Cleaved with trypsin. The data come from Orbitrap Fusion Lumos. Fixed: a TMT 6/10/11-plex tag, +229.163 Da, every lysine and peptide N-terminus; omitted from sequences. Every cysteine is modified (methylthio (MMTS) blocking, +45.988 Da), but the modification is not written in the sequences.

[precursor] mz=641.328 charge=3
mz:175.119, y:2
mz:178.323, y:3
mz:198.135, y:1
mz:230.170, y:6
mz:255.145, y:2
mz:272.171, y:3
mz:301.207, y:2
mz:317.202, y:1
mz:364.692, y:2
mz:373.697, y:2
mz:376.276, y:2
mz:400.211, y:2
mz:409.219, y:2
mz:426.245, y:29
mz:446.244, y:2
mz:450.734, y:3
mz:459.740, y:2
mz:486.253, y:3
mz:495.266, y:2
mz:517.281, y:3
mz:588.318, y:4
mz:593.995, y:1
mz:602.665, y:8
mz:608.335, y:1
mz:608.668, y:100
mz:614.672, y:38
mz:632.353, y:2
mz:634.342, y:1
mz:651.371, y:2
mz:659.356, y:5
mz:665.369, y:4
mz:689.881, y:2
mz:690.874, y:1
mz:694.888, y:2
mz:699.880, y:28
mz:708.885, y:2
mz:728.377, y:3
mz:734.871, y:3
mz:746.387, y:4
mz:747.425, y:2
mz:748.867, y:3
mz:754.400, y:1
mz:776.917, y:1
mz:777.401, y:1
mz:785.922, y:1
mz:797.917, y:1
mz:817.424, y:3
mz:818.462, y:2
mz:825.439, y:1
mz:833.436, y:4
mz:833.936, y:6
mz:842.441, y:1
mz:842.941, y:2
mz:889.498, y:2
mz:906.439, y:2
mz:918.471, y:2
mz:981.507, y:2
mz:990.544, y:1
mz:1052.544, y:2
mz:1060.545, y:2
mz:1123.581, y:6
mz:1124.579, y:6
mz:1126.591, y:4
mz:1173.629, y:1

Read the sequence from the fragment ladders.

Precursor m/z 641.328 at 3+ works out to 1920.962 Da neutral mass.

Reading the y ions from the C-terminus, with water plus a proton (19.018) as the start:
y1 175.119: +156.101 = R
y2 272.171: +97.052 = P
y4 426.245: +154.074 = a gap that may be G + P (this step gives no order)
The last y ion falls 1495.72 short of MH+, which corresponds to residues not identified by this step

b series, read from the N-terminus, starting from a proton (1.007):
b1 317.202: +316.195 = S with the terminal +229.16
b2 446.244: +129.042 = E
b3 517.281: +71.037 = A
b4 588.318: +71.037 = A
b5 659.356: +71.038 = A
b6 746.387: +87.031 = S
b7 817.424: +71.037 = A
b8 918.471: +101.047 = T
b10 1060.545: +142.074 = tentatively A + A
b11 1173.629: +113.084 = L/I

b 1173.629 plus y 426.245 differs from the neutral mass plus two protons by 323.10 = residues not identified by this step

The steps fix SEAAASAT[gap 142.074]L[gap 323.10][gap 154.074]PR, where a mass stands for residues that they leave open. Any L could be I.

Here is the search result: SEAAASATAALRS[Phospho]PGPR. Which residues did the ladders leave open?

- AA: calculated 142.074, observed 142.074
- RS[Phospho]: calculated 323.099, observed 323.10
- PG: calculated 154.074, observed 154.074
Total: 1920.962 Da calculated, 1920.962 Da from the precursor.

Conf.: 0.99
Peak assignments: 608.668 is precursor-H3PO4^3+; 426.245 is y4; 699.880 is b13-H3PO4^2+; 230.170 is intact tag; 659.356 is b5; 588.318 is b4; 665.369 is b12^2+; 746.387 is b6; 748.867 is b13^2+; 817.424 is b7; 272.171 is y2; 517.281 is b3; 728.377 is b6-H2O; 689.881 is y15-H3PO4^2+; 446.244 is b2; 409.219 is y4-NH3; 495.266 is y5-H3PO4; 1060.545 is b10; 918.471 is b8; 175.119 is y1; 651.371 is y6-H3PO4; 255.145 is y2-NH3; 1173.629 is b11; 776.917 is b15-H3PO4^2+; 754.400 is y16-H3PO4^2+; 825.439 is b16-H3PO4^2+; 317.202 is b1